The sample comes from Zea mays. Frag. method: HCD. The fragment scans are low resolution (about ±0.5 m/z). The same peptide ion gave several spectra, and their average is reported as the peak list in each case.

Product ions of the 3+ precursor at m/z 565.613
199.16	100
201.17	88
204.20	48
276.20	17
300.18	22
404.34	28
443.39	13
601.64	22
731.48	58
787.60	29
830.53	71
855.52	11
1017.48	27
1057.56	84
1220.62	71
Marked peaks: y2 (204.20), y7(2+) (404.34), y9 (1057.56), y10 (1220.62), y10-H2O(2+) (601.64), b8-H2O (1017.48)
Best candidate: IYVVYYSM[Oxidation]YGHVGK
Assignment confidence: 90%
Next best: none close
Modified residues: oxidation on M8
Formula: C81H115N17O21S
Calculated mass: 1693.8174 Da
Residues whose order the peaks leave open: I1-V4, Y6-S7, M8-V12, G13-K14